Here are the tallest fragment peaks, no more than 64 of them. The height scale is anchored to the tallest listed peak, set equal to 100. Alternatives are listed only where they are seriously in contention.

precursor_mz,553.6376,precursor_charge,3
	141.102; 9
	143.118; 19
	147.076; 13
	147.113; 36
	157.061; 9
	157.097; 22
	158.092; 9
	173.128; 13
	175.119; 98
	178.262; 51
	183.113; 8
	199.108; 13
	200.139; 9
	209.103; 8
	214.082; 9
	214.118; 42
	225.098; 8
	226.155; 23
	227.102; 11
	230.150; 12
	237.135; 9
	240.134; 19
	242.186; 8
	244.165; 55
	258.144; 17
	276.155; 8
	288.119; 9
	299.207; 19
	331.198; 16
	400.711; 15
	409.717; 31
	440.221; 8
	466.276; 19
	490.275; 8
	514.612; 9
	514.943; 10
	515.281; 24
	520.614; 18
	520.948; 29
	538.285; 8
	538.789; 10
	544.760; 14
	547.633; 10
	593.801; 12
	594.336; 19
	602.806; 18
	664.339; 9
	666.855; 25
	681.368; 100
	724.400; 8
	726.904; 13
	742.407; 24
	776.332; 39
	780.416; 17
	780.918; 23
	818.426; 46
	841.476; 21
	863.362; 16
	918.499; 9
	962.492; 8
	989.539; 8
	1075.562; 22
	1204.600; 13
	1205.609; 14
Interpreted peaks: y1 +R (175.119), y3 +YK (466.276), y4 +Q (594.336), y5 +S (681.368), y6 +H (818.426), y6 2+ (409.717), y9 +SAV (1075.562), y9 2+ (538.285), y10 +E (1204.600), y10 2+ (602.806), y11 2+ +K (666.855), y14 2+ +GGL (780.416), y14 3+ (520.614), b2 +VG (157.097), b3 +G (214.118), b8 (742.407), b9 +V (841.476), y1-NH3 (158.092), y5-NH3 (664.339), y6-H2O 2+ (400.711), y10-H2O 2+ (593.801), b8-H2O (724.400), parent-H2O 3+ (547.633), internal HS (225.098), internal KE-CO (230.150), internal VH (237.135), internal KE-H2O (240.134), internal LK (242.186), internal KE (258.144), internal ESA (288.119), internal GLK (299.207), y14 3+ isotope (520.948), y9 2+ isotope (538.789), y14 2+ isotope (780.918), y10 isotope (1205.609)
Peptide candidates:
- VGGLKESAVHSQYKR: high
Mods: none
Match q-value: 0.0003
From protein: Ribonucleases P/MRP protein subunit POP1 (POP1, Q99575)
Residues: 641-655
Observed mass: 1657.891 Da

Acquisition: Source organism: Homo sapiens. Conditions of this sample: strain: HEK293T expressing RUNX1-Clu-Myc; genotype: overexpression of RUNX1-Clu-Myc; treatment: MG132 then Lanatoside C; dose: MG132 5 µM; time: MG132 1 h, then Lanatoside C 6 h. Proteins were digested with trypsin. Setup: Orbitrap Fusion Lumos, HCD.